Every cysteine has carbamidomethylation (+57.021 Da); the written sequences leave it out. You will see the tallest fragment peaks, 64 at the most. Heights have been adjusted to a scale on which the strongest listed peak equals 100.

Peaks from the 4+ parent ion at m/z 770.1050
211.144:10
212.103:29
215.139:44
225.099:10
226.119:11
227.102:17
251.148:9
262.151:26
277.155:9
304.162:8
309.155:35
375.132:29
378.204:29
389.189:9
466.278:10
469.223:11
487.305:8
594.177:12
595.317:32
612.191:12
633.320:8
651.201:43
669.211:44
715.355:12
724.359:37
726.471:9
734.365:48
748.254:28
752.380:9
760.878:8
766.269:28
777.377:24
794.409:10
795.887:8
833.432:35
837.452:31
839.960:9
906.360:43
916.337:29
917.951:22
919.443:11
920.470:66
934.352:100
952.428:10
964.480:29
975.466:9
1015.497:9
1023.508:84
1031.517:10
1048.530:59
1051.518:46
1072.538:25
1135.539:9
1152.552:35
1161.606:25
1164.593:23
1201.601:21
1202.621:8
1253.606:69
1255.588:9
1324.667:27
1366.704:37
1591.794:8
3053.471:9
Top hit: EDDDHGPPAPPNPFSHLTEGELEEYKR selected as M+1 - 0.70; else EDDDHGPPAPPN(+0.98)PFSHLTEGELEEYKR - 0.20
Source protein: Gamma-adducin (ADD3, Q9UEY8)
Taxon: Homo sapiens
Interpreted peaks for the first candidate: 212.103 is int. PN, 215.139 is int. LT, 225.099 is int. SH, 251.148 is int. HL, 309.155 is int. PPN, 466.278 is y(3), 469.223 is int. PFSH, 594.177 is b(5)-H2O, 595.317 is y(4), 612.191 is b(5), 651.201 is b(6)-H2O, 669.211 is b(6), 724.359 is y(5), 748.254 is b(7)-H2O, 752.380 is y(12)^2, 766.269 is b(7), 795.887 is y(13)^2, 837.452 is y(6), 906.360 is a(9), 916.337 is b(9)-H2O, 917.951 is y(15)^2, 934.352 is b(9), 1023.508 is y(8), 1135.539 is y(9)-NH3, 1152.552 is y(9), 1253.606 is y(10), 1366.704 is y(11)

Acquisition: The sample comes from Homo sapiens. Conditions of this sample: material: colon mucosa biopsy; clinical group: rheumatoid arthritis, gastrointestinal healthy; method: label-free LC-MS/MS, Q Exactive Plus, positive DDA. The experiment used HCD for fragmentation.